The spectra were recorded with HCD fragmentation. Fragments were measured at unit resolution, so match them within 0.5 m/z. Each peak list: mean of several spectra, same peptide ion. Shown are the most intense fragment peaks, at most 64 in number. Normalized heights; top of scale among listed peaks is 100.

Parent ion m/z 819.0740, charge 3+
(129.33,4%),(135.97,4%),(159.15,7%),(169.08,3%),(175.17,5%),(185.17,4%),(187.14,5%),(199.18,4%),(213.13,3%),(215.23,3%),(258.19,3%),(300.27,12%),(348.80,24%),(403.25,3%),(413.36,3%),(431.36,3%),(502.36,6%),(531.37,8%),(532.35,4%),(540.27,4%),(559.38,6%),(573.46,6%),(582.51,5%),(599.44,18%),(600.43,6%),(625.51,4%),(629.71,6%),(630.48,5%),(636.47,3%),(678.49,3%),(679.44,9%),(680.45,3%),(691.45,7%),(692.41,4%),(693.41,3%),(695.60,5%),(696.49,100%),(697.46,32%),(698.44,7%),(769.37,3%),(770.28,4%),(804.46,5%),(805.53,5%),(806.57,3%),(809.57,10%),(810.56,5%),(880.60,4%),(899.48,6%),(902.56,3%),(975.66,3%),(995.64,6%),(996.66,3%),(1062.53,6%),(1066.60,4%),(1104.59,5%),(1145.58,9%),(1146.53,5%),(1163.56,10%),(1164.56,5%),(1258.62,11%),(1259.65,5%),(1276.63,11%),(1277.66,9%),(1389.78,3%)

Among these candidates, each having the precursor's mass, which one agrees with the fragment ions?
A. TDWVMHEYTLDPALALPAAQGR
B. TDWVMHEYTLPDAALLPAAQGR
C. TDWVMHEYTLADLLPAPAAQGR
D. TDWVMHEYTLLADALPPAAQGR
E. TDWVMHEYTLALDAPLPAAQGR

D fits best.

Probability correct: 99%
Peak labels:
  696.49 y7
  348.80 y7++
  599.44 y6
  300.27 y6++
  1276.63 b10
  1258.62 b10-H2O
  809.57 y8
  1163.56 b9
  1145.58 b9-H2O
  1277.66 b10 iso1
  679.44 y7-NH3
  159.15 immonium W
  899.48 b7
  995.64 y10
  600.43 y6 iso1
  1062.53 b8
  695.60 b11++
  1164.56 b9 iso1
  1259.65 b10-H2O iso1
  175.17 y1
  1146.53 b9-H2O iso1
  810.56 y8 iso1
  1066.60 y11
  199.18 b2-H2O
  680.45 y7-NH3 iso1
  996.66 y10 iso1
  413.36 y4-H2O
  431.36 y4
  1389.78 b11
  215.23 y2-NH3
  678.49 y7-H2O
  403.25 b3